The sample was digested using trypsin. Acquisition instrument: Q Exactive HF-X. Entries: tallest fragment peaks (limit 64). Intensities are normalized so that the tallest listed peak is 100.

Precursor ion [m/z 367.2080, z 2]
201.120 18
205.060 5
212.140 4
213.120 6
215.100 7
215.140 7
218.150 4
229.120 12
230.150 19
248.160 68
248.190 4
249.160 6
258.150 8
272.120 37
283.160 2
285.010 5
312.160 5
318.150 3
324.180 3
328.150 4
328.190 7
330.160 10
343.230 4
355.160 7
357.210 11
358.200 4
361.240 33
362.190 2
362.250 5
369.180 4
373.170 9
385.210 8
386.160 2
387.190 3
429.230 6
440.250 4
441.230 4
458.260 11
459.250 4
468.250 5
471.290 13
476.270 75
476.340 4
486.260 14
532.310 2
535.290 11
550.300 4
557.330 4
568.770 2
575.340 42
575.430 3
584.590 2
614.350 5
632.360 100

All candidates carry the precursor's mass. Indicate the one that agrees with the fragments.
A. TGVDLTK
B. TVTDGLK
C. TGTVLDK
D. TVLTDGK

Answer A: TGVDLTK. How many b and y ions does each candidate match? 7 for A, 2 for B, 2 for C and 2 for D.

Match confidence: almost certain
Annotated peaks:
215.100,internal VD
215.140,internal LT
229.120,internal DL
230.150,a3
248.160,y2
343.230,y3-H2O
355.160,b4-H2O
358.200,precursor-H2O++
361.240,y3
373.170,b4
385.210,internal GVDL
429.230,internal VDLT
458.260,y4-H2O
459.250,y4-NH3
468.250,b5-H2O
476.270,y4
486.260,b5
557.330,y5-H2O
575.340,y5
614.350,y6-H2O
632.360,y6